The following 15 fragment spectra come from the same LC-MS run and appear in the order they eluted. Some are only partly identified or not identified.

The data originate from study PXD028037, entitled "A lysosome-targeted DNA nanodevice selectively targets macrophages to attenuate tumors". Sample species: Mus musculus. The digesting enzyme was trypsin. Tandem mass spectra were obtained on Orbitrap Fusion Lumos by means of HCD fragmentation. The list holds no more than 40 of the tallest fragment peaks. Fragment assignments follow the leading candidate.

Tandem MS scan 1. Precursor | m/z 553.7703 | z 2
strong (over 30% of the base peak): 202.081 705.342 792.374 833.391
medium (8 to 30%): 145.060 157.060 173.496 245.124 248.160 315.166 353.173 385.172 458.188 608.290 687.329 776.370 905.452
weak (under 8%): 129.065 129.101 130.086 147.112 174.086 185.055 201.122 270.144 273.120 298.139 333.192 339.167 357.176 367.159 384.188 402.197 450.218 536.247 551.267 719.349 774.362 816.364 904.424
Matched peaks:
y1 +K: 147.112
y2 +T: 248.160
y4 +SD: 450.218
y5 +T: 551.267
y6 +G: 608.290
y7 +P: 705.342
y7(2+): 353.173
y8 +S: 792.374
y9 +L: 905.452
b2 +SN: 202.081
b3 +L: 315.166
b4 +S: 402.197
y1-H2O: 129.101
y1-NH3: 130.086
y7-H2O: 687.329
y8-H2O: 774.362
b2-NH3: 185.055
b3-NH3: 298.139
b4-H2O: 384.188
b4-NH3: 385.172
a2: 174.086
internal LS: 201.122
internal PGTSD: 458.188
Candidate: SNLSPGTSDTK - 0.99
Explained intensity: 73%; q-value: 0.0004; Source protein: Macrophage mannose receptor 1 (Mrc1, Q61830); Location: 1432-1442

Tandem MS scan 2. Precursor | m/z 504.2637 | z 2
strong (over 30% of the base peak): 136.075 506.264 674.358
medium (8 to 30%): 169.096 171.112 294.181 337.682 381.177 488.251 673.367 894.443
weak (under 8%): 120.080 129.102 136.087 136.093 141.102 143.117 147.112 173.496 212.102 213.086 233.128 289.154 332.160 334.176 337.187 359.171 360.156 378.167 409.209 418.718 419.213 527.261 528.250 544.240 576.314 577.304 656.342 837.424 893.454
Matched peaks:
y1 +K: 147.112
y2 +F: 294.181
y3 +N[+0.9840]: 409.209
y4 +P: 506.264
y5 +A: 577.304
y5(2+): 289.154
y6 +P: 674.358
y6(2+): 337.682
y7 +Y: 837.424
y7(2+): 419.213
y8 +G: 894.443
b2 +IG: 171.112
b3 +Y: 334.176
y1-H2O: 129.102
y4-H2O: 488.251
a2: 143.117
internal PA-CO: 141.102
internal PA: 169.096
internal PN[+0.9840]: 213.086
internal YPA: 332.160
internal PN[+0.9840]F: 360.156
internal PAPN[+0.9840]: 381.177
internal PAPN[+0.9840]F: 528.250
F immonium: 120.080
Y immonium: 136.075
Candidate: IGYPAPN[+0.9840]FK - 0.99
Explained intensity: 81%; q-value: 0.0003; Source protein: Peroxiredoxin-1 (Prdx1, P35700); Location: 8-16

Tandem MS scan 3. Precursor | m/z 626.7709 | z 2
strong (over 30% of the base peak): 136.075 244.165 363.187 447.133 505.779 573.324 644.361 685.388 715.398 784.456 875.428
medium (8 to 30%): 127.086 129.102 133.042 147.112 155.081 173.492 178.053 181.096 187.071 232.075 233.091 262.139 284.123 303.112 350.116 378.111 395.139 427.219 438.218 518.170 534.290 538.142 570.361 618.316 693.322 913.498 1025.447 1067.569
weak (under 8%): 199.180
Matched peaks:
y1 +K: 147.112
y2 +D: 262.139
y3 +T: 363.187
y5 +PI: 573.324
y6 +A: 644.361
y7 +A: 715.398
y8 +C[+57.0215]: 875.428
y8(2+): 438.218
b3 +C[+39.9949]AY: 378.111
b4 +C[+57.0215]: 538.142
y1-H2O: 129.102
a3: 350.116
internal C[+57.0215]A: 232.075
internal C[+57.0215]AA: 303.112
internal AYC[+57.0215]: 395.139
internal PITD: 427.219
C(cam) immonium: 133.042
Y immonium: 136.075
Candidate: C[+39.9949]AYC[+57.0215]AAPITDK - 0.70

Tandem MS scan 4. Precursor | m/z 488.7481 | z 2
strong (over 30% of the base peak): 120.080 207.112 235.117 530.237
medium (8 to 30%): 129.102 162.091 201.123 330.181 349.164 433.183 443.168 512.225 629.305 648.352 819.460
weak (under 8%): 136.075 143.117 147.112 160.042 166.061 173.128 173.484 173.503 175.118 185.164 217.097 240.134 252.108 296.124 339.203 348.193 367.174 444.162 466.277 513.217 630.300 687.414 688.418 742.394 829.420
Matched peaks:
y2 +NY: 296.124
y3 +H: 433.183
y4 +P: 530.237
y5 +V: 629.305
y6 +L: 742.394
y7 +S: 829.420
b3 +FSL: 348.193
y4-H2O: 512.225
b2-H2O: 217.097
b3-H2O: 330.181
a2: 207.112
internal SL-CO: 173.128
internal SL: 201.123
internal PH: 235.117
internal HN: 252.108
internal PHN: 349.164
F immonium: 120.080
Y immonium: 136.075
Candidate: FSLVPHNY - 0.99
Explained intensity: 72%; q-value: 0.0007; Source protein: Protein Niban 2 (Niban2, Q8R1F1); Location: 89-96

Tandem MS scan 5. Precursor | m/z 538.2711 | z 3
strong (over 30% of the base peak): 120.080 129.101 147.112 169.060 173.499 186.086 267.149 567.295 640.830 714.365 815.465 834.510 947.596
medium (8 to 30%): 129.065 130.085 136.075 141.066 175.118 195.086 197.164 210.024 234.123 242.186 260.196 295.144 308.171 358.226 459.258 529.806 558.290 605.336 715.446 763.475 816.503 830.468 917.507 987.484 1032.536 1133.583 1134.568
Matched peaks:
y1 +K: 147.112
y2 +L: 260.196
y6: 715.446
y6(2+): 358.226
y7 +N[+0.9840]: 830.468
y8 +S: 917.507
y8(2+): 459.258
y9 +D: 1032.536
y10 +T: 1133.583
y10(2+): 567.295
y11(2+) +F: 640.830
y12(2+) +F: 714.365
b2 +GQ: 186.086
y1-H2O: 129.101
y1-NH3: 130.085
y2-H2O: 242.186
y10-H2O(2+): 558.290
b2-NH3: 169.060
internal FF-CO: 267.149
internal FF: 295.144
F immonium: 120.080
Candidate: GQFFTDSN[+0.9840]GREILK - 0.99
Explained intensity: 60%; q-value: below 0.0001; Source protein: Lysosomal alpha-mannosidase (Man2b1, O09159); Location: 742-755

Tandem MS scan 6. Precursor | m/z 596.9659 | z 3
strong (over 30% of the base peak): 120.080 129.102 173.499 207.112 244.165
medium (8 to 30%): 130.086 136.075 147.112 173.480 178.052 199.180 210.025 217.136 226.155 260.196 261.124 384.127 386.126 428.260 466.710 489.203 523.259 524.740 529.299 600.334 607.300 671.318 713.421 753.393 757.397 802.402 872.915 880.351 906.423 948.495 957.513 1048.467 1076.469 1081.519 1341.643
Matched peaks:
y1 +K: 147.112
y2 +P: 244.165
y5 +GLD: 529.299
y6 +A: 600.334
y7 +I: 713.421
b7: 880.351
b9 +PV: 1076.469
y1-H2O: 129.102
y1-NH3: 130.086
y2-H2O: 226.155
a9: 1048.467
F immonium: 120.080
Y immonium: 136.075
Candidate: FGPYYTEPVIAGLDPK with a sodium ion in place of a proton (+21.982 Da) (unlocalised) - 0.40

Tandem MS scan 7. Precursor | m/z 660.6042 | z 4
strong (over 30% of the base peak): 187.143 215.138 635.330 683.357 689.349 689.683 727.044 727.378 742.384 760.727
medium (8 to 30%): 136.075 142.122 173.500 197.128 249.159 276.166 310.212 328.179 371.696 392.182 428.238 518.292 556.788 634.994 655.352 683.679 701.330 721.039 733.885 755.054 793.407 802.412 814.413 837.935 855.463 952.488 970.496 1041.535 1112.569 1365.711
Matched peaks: no ion series assigned
Candidate: none found

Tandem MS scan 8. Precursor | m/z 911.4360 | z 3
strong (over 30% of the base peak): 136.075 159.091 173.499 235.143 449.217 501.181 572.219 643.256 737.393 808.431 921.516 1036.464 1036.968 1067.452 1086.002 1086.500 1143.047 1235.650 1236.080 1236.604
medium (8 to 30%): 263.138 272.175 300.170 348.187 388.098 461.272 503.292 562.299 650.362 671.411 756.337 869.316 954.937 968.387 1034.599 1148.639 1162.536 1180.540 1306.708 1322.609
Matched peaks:
y3 +SNK: 348.187
y4 +L: 461.272
y6 +PI: 671.411
y10: 1162.536
y16(2+): 954.937
y17(2+) +Y: 1036.464
y18(2+) +V: 1086.002
b2 +YV: 263.138
b3 +W: 449.217
b4 +L: 562.299
b8-NH3: 1086.500
a2: 235.143
Y immonium: 136.075
W immonium: 159.091
y17(2+) iso1: 1036.968
Candidate: YVWLVYEQEQPLSC[+57.0215]DEPILSNK + a sodium ion in place of a proton (+21.982 Da) (site open) - 0.40

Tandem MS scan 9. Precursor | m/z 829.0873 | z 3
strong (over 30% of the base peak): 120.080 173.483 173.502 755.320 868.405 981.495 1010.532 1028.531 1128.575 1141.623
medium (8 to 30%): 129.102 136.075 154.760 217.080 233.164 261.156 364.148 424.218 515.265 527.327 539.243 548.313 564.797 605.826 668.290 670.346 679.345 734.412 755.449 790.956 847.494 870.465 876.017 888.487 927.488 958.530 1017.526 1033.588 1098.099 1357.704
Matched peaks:
y2 +NK: 261.156
y3 +Y: 424.218
y4 +D: 539.243
y5 +E: 668.290
y6 +S: 755.320
y7 +L: 868.405
y8 +I: 981.495
y9 +F: 1128.575
b5: 527.327
b7 +LD: 755.449
b8 +N[+0.9840]: 870.465
b9 +G: 927.488
b10 +T: 1028.531
b11 +I: 1141.623
b13 +SE: 1357.704
b13(2+): 679.345
y1-H2O: 129.102
b10-H2O: 1010.532
b12-H2O(2+): 605.826
b13-H2O(2+): 670.346
internal SE: 217.080
internal SEF: 364.148
F immonium: 120.080
Y immonium: 136.075
Candidate: RLSIGLDN[+0.9840]GTISEFILSEDYNK - 0.99
Explained intensity: 69%; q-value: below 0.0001; Source protein: WD repeat and FYVE domain-containing protein 2 (Wdfy2, Q8BUB4); Location: 82-103

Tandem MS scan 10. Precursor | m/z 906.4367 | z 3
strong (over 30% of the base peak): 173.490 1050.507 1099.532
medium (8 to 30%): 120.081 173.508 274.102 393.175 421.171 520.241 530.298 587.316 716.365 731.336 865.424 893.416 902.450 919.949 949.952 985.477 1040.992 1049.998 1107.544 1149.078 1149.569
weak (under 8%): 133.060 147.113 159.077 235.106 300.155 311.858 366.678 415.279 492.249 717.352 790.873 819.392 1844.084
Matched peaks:
y1 +K: 147.113
y5: 530.298
y6 +G: 587.316
y7 +E: 716.365
y9 +SV: 902.450
y18(2+): 893.416
y19(2+) +I: 949.952
y20(2+) +A: 985.477
y21(2+) +E: 1049.998
y22(2+) +V: 1099.532
y23(2+) +V: 1149.078
b2 +SA: 159.077
b3 +D: 274.102
b4 +F: 421.171
b5 +V: 520.241
b8 +VEA: 819.392
y21-H2O(2+): 1040.992
a4: 393.175
internal FS: 235.106
internal VEA: 300.155
F immonium: 120.081
y21(2+) iso1: 1050.507
Candidate: SADFVVEAIGDDVGTLGFSVEGPSQAK with a sodium ion in place of a proton (+21.982 Da) (unlocalised) - 0.90
Source protein: Filamin-A (Flna, Q8BTM8); Location: 594-620

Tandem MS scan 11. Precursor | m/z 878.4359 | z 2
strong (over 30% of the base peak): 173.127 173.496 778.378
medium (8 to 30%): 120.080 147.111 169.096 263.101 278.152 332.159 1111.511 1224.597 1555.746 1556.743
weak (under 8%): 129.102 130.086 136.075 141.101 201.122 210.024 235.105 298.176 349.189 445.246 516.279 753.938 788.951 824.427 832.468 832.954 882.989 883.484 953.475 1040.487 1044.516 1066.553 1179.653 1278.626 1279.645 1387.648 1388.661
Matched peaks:
y1 +K: 147.111
y2 +M: 278.152
y3 +A: 349.189
y8: 1040.487
y9 +A: 1111.511
y10 +L: 1224.597
y11 +Y: 1387.648
y13 +PA: 1555.746
y13(2+): 778.378
b2 +SI: 201.122
b3 +P: 298.176
y1-H2O: 129.102
y1-NH3: 130.086
y3-NH3: 332.159
a2: 173.127
internal PA-CO: 141.101
internal PA: 169.096
internal AY: 235.105
internal IPAY: 445.246
internal PAYLA: 516.279
Y immonium: 136.075
y11 iso1: 1388.661
y13 iso1: 1556.743
Candidate: SIPAYLAETLYYAMK, carrying a sodium ion in place of a proton (+21.982 Da) at an undetermined site - 0.90
Source protein: Annexin A5 (Anxa5, P48036); Location: 244-258

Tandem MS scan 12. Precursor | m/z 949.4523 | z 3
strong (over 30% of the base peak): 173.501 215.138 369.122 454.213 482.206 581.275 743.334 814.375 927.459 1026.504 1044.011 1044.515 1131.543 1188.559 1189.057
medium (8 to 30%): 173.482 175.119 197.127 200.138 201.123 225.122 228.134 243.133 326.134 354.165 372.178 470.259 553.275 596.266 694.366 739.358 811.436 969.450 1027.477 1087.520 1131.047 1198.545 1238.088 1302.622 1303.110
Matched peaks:
y1 +R: 175.119
y6: 739.358
y8 +TE: 969.450
y11 +TAG: 1198.545
y19(2+): 1044.011
y20(2+) +S: 1087.520
y21(2+) +S: 1131.047
y22(2+) +D: 1188.559
y23(2+) +V: 1238.088
y24(2+) +E: 1302.622
b2 +EI: 243.133
b3 +E: 372.178
b2-H2O: 225.122
b3-H2O: 354.165
a2: 215.138
y19(2+) iso1: 1044.515
y21(2+) iso1: 1131.543
y22(2+) iso1: 1189.057
Candidate: EIEVDSSPSVLEILDTAGTEQFASMR, carrying a sodium ion in place of a proton (+21.982 Da) at an undetermined site - 0.40

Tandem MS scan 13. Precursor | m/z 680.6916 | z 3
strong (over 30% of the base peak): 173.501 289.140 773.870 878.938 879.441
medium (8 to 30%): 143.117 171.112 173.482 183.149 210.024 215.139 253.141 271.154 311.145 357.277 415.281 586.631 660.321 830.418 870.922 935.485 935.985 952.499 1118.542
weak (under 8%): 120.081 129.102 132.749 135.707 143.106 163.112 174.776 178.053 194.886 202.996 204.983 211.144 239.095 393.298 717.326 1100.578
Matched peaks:
y11(2+): 717.326
y12(2+) +L: 773.870
y13(2+) +L: 830.418
y14(2+) +P: 878.938
y15(2+) +L: 935.485
b2 +AV: 171.112
a2: 143.117
F immonium: 120.081
y14(2+) iso1: 879.441
y15(2+) iso1: 935.985
Candidate: AVLPLLDAQEPC[+57.0215]YLLFR and a sodium ion in place of a proton (+21.982 Da), position not fixed by the fragments - 0.40

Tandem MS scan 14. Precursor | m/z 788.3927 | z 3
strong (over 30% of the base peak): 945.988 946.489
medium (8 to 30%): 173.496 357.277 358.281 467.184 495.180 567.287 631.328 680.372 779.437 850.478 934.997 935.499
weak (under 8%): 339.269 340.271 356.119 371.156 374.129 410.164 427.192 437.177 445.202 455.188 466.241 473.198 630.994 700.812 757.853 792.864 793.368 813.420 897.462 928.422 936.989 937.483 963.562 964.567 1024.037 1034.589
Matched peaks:
y4: 466.241
y5 +T: 567.287
y6 +L: 680.372
y7 +V: 779.437
y8 +A: 850.478
y9 +L: 963.562
y10 +A: 1034.589
y17(2+): 813.420
y19(2+) +PA: 897.462
y20(2+) +P: 945.988
y22(2+) +GV: 1024.037
b5: 374.129
b6 +V: 473.198
y20-H2O(2+): 936.989
y20-NH3(2+): 937.483
b5-H2O: 356.119
b6-H2O: 455.188
a6: 445.202
y20(2+) iso1: 946.489
y9 iso1: 964.567
Candidate: DGGSGVPPAGPGAASEALAVLTSFGR plus a sodium ion in place of a proton (+21.982 Da), site not determined - 0.40

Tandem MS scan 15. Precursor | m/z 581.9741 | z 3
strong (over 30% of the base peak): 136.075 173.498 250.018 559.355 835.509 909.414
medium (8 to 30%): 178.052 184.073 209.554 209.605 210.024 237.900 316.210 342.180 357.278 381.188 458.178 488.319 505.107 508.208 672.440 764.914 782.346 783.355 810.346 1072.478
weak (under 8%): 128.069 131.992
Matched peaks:
y4: 488.319
y5 +A: 559.355
y6 +L: 672.440
y7 +Y: 835.509
y13(2+): 764.914
b7: 810.346
b8 +V: 909.414
b9 +Y: 1072.478
a7: 782.346
Y immonium: 136.075
Candidate: TNDQMVVVYLASLIR plus a sodium ion in place of a proton (+21.982 Da), site not determined - 0.40